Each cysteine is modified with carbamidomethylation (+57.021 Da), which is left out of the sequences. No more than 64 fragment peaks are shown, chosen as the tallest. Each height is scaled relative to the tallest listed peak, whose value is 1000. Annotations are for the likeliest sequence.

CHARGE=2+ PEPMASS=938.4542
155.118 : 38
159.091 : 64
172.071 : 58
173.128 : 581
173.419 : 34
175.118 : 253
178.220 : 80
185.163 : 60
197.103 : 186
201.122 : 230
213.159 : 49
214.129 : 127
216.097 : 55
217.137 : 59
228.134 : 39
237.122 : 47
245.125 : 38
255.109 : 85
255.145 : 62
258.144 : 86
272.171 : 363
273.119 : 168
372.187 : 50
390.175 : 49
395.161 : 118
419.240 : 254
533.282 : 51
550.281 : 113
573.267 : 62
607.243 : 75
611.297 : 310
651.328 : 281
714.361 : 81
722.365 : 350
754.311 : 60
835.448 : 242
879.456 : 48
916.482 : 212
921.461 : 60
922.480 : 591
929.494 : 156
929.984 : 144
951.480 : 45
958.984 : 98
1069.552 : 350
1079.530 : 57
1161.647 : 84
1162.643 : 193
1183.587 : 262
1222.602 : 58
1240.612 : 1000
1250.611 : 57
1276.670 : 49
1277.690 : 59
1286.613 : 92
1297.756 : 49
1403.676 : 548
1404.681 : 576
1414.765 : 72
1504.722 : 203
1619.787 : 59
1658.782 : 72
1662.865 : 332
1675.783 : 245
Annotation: {"175.118": "y1 +R", "272.171": "y2 +P", "419.240": "y3 +F", "550.281": "y4 +M", "651.328": "y5 +T", "722.365": "y6 +A", "835.448": "y7 +L", "922.480": "y8 +S", "1069.552": "y9 +F", "1183.587": "y10 +N", "1240.612": "y11 +G", "1403.676": "y12 +Y", "1504.722": "y13 +T", "1675.783": "y15 +GN", "201.122": "b2 +TV", "258.144": "b3 +G", "372.187": "b4 +N", "255.145": "y2-NH3", "1222.602": "y11-H2O", "173.128": "a2", "172.071": "internal GN", "216.097": "internal NT", "255.109": "internal GNT-H2O", "273.119": "internal GNT", "1404.681": "y12 isotope"}
Sequence: TVGNTYGNFSLATMFPR
Estimated probability: 99%
Chemical formula: C84H126N22O25S | Share of listed intensity explained: 66% | Cleavages seen: 15 of 16 | From protein: UBX domain-containing protein 4 (UBXN4, Q92575) | Measured neutral mass: 1874.894 Da

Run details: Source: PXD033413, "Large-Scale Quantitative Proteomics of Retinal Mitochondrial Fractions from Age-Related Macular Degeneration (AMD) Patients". organism=Homo sapiens. Recorded for this sample: material: retinal pigment epithelium, organelle-enriched fraction; clinical group: early AMD (Minnesota Grading System stage 2). Protease used: trypsin. Instrument = Orbitrap Fusion Lumos.